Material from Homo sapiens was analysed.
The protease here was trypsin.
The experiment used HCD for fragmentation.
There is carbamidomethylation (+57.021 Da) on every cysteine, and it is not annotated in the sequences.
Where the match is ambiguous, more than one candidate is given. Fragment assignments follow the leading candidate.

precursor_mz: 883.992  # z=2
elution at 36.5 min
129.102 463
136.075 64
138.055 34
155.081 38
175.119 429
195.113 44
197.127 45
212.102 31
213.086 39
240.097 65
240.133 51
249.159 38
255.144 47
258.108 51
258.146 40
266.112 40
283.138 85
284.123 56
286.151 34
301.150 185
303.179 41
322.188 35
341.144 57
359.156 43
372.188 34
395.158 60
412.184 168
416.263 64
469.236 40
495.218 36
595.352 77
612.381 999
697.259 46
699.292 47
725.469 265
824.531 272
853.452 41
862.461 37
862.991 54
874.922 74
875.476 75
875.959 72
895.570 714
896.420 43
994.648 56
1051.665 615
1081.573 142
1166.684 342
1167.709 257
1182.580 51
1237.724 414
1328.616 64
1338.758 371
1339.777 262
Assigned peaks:
- 175.119: y1+ +R
- 303.179: y2+ +Q
- 416.263: y3+ +L
- 612.381: y5+ +PV
- 725.469: y6+ +I
- 824.531: y7+ +V
- 895.570: y8+ +A
- 994.648: y9+ +V
- 1051.665: y10+ +G
- 1166.684: y11+ +D
- 1237.724: y12+ +A
- 1338.758: y13+ +T
- 301.150: b2+ +[+43.0058]-KE
- 286.151: y2-NH3+
- 595.352: y5-NH3+
- 283.138: b2-H2O+
- 284.123: b2-NH3+
- 412.184: b3-NH3+
- 699.292: b6-NH3+
- 875.476: parent-NH3++
- 197.127: internal PV
- 240.097: internal EQ-H2O
- 258.108: internal EQ
- 341.144: internal EQT-H2O
- 359.156: internal EQT
Possible sequences:
1. [+43.0058]-KEQTADGVAVIPVLQR (0.99)
Modified residues: carbamylation on the N-terminus
Monoisotopic mass: 1765.9686 Da
Intensity explained: 71%
Bond coverage: 13 of 15
Protein: ADP-sugar pyrophosphatase (NUDT5, Q9UKK9)
Position in protein: 55-70
Species: Homo sapiens
Order taken from the database: K1-E2, P12-V13